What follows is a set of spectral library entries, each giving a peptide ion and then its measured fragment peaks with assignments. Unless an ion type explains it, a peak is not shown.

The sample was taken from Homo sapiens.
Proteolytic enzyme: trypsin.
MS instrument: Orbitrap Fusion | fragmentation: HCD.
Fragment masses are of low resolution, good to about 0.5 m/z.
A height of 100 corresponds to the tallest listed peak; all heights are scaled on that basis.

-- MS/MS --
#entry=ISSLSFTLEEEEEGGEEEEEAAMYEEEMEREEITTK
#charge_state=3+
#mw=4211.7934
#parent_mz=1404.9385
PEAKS
201.18 -- 42 = b2
270.17 -- 100 = b3-H2O
288.23 -- 41 = b3
349.23 -- 59 = y3
373.19 -- 29 = a4
462.31 -- 30 = y4
633.45 -- 30 = y10 2+
718.40 -- 64 = b7-H2O
719.43 -- 29 = b7-H2O isotope
736.42 -- 29 = b7
762.49 -- 49 = y12 2+
831.50 -- 41 = b8-H2O
844.17 -- 67 = y13 2+
876.47 -- 27 = y7
909.65 -- 86 = y14 2+
945.21 -- 79 = y15 2+
978.65 -- 27 = b9
980.71 -- 69 = y16 2+
1089.66 -- 28 = b10-H2O
1107.79 -- 29 = b10
1109.38 -- 37 = y18 2+
1360.45 -- 33 = y23 2+
1618.60 -- 29 = y27 2+
1682.86 -- 28 = y28 2+
Confidence: very high